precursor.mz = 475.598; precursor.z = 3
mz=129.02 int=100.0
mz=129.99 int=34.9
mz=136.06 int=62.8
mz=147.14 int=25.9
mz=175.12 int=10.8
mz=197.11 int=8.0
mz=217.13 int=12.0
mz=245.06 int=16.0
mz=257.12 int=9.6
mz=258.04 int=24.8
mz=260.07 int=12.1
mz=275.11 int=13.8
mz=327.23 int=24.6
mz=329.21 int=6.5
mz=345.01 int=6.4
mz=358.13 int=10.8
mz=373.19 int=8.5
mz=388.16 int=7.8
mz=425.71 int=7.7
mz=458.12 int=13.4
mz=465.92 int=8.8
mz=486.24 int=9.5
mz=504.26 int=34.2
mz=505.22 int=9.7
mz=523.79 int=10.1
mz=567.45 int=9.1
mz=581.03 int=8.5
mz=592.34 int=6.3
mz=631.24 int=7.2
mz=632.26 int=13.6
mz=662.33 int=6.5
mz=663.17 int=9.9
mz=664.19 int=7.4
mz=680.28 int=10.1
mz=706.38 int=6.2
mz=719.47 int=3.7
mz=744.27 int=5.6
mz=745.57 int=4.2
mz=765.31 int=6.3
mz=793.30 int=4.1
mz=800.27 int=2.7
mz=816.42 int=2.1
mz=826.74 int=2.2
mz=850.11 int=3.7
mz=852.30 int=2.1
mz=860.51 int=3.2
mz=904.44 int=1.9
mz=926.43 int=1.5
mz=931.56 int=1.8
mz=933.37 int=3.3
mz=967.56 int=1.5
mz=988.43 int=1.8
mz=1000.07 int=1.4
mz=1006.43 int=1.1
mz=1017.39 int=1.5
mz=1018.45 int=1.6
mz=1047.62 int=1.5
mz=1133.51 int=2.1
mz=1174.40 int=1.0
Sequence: KYSDADIKPFLK 99%
Calculated monoisotopic mass: 1423.7711 Da | Backbone bonds with an ion: 10 of 11 | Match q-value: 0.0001 | Order not shown by the fragments: K1-Y2
Peak assignments: 129.02 = y1-H2O, 136.06 = imm Y, 504.26 = y4, 147.14 = y1, 275.11 = b2-NH3, 632.26 = y5, 260.07 = y2, 523.79 = y9^2, 680.28 = b6, 663.17 = b6-NH3, 505.22 = y4+i, 486.24 = y4-H2O, 567.45 = y10^2, 373.19 = y6^2, 388.16 = b7-H2O^2, 662.33 = b6-H2O, 745.57 = y6, 793.30 = b7, 860.51 = y7, 1133.51 = y10, 931.56 = y8, 1018.45 = b9

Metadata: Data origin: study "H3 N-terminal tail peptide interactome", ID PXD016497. The material is from Xenopus laevis. Conditions of this sample: material: egg extract; extract: biotinylated H3.3 N-terminal tail peptide pull-down, streptavidin beads. Digested with trypsin. Data were collected with HCD fragmentation on Orbitrap Fusion. Expect fragment mass errors of up to 0.5 m/z.